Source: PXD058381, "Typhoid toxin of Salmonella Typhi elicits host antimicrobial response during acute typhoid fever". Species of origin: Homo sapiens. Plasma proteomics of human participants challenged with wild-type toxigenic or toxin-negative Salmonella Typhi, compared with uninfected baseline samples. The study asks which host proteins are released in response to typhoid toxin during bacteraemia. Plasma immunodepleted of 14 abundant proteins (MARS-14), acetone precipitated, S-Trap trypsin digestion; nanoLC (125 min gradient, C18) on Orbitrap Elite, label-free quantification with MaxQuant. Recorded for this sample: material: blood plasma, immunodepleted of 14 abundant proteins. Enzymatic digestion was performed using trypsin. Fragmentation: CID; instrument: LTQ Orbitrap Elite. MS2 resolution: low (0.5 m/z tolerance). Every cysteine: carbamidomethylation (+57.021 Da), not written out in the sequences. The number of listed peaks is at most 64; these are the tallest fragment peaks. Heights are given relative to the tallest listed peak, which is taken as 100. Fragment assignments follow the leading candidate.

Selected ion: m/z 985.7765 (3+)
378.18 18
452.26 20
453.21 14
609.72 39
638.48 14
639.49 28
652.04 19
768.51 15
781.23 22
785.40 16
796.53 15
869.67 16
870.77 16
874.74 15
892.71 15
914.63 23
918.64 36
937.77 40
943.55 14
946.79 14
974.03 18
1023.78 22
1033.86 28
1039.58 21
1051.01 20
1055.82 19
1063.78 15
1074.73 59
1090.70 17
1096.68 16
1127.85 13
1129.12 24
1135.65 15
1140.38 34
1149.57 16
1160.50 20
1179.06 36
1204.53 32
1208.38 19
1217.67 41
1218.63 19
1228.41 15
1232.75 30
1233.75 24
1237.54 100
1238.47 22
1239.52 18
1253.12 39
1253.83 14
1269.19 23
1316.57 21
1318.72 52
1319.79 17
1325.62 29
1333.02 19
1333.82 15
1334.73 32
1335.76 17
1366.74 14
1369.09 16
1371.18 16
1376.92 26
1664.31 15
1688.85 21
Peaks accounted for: none made
Best hit: unknown